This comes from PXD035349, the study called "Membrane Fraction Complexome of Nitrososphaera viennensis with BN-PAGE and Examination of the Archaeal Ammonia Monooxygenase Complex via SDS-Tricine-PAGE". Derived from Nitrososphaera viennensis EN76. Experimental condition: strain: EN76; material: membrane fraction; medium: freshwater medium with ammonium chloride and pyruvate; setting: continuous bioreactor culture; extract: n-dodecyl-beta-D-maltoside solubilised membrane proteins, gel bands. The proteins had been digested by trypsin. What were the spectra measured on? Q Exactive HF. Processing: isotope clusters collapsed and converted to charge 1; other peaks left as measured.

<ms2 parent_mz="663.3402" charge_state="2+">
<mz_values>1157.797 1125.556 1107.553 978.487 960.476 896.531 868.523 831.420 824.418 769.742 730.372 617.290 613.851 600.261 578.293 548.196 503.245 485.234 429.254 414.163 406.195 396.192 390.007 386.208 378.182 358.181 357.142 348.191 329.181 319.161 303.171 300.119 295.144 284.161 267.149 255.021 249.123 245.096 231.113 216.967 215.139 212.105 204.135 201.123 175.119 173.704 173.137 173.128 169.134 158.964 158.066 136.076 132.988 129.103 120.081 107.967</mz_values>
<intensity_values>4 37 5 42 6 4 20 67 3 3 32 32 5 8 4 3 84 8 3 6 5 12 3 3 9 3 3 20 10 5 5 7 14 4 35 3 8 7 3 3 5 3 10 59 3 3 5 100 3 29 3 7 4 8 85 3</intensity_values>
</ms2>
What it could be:
1) SIFFTLNPSDGK (0.99)
Mods: none | Elemental formula: C61H92N14O19 | Theoretical neutral mass: 1324.6663 Da | Precursor mass error: -0.4 ppm | Matched intensity: 84% | Cleavage: one end was not made by the enzyme
Peak labels:
120.081: imm F
129.103: y1-H2O
173.128: a2
201.123: b2
204.135: y2
212.105: int. NP
215.139: int. TL
231.113: int. FT-H2O
249.123: int. FT
267.149: int. FF-CO
295.144: int. FF
300.119: int. PSD
319.161: y3
329.181: int. TLN
348.191: b3
357.142: int. PSDG
378.182: int. FFT-H2O
396.192: int. FFT
406.195: y4
414.163: int. NPSD
485.234: y5-H2O
503.245: y5
578.293: b5-H2O
600.261: y6-NH3
617.290: y6
730.372: y7
831.420: y8
960.476: y9-H2O
978.487: y9
1107.553: y10-H2O
1125.556: y10